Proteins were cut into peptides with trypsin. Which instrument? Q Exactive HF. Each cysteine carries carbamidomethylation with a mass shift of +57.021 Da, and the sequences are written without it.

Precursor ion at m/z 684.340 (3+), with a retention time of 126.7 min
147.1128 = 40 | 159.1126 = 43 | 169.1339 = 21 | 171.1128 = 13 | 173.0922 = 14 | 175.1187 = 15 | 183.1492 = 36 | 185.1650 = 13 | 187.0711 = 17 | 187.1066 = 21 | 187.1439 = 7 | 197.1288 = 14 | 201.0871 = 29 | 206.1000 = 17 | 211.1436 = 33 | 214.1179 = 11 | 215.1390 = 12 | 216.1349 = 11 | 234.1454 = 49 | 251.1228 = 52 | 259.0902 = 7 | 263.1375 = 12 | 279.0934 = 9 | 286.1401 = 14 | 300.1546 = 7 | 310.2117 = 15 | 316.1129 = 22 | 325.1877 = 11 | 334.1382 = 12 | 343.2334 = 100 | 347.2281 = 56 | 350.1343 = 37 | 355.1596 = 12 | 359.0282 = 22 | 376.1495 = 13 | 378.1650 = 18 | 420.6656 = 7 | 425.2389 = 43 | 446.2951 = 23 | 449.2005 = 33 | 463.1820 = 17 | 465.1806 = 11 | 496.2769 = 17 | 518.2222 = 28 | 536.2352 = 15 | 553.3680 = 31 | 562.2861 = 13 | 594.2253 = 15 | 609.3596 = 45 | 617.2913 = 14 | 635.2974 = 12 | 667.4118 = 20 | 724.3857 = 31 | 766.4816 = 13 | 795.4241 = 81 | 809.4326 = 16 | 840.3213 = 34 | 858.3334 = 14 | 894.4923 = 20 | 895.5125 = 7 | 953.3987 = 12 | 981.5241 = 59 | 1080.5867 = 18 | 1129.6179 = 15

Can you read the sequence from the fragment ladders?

Precursor m/z 684.340 at 3+ works out to 2049.998 Da neutral mass.

y-ion ladder, read starting at the C-terminus, from H2O plus a proton (19.018):
y1 147.1128: +128.0950 = K
y2 234.1454: +87.0326 = S
y3 347.2281: +113.0827 = L/I
y4 446.2951: +99.0670 = V
y5 609.3596: +163.0645 = Y
y6 724.3857: +115.0261 = D
y7 795.4241: +71.0384 = A
y8 894.4923: +99.0682 = V
y9 981.5241: +87.0318 = S
y10 1080.5867: +99.0626 = V
Last y ion to MH+: 970.42 = an unread stretch

The b ions, taken from the N-terminus, build up from a proton (1.007):
b 465.1806: +464.1733 = an unread stretch
b 594.2253: +129.0447 = E
b 858.3334: +264.1081 = a gap that could be T + Y

Given the precursor mass, the b ion at 858.3334 and the y ion at 1080.5867 break bonds that are 113.09 apart: L/I

Partial sequence: (464.1733 Da)E(264.1081 Da)LVSVADYVLSK. L is written for L/I.

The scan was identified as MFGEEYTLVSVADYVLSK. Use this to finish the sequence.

MFGE accounts for the 464.1733 gap (calc. 464.173).
YT accounts for the 264.1081 gap (calc. 264.111).
Whole peptide: calculated 2049.997 Da, measured 2049.998.

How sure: secure
Peak assignments: y(1) at 147.1128, y(4)-NH3^2+ at 215.1390, y(2)-H2O at 216.1349, y(2) at 234.1454, a(2) at 251.1228, int(VAD) at 286.1401, int(GEE) at 316.1129, int(FGE) at 334.1382, y(3) at 347.2281, int(ADY) at 350.1343, int(DYV) at 378.1650, y(4) at 446.2951, int(VADY) at 449.2005, int(FGEE) at 463.1820, b(4) at 465.1806, b(5) at 594.2253, y(5) at 609.3596, y(6) at 724.3857, y(7) at 795.4241, b(7)-H2O at 840.3213, b(7) at 858.3334, y(8) at 894.4923, b(8)-H2O at 953.3987, y(9) at 981.5241, y(10) at 1080.5867
Further peaks fit a co-eluting peptide: EALPLVDALFSEVNPIPVK, charge 3, m/z 684.39; its peaks: b(2) at 201.0871, y(3) at 343.2334, y(5) at 553.3680, y(6) at 667.4118, y(7) at 766.4816, y(10) at 1129.6179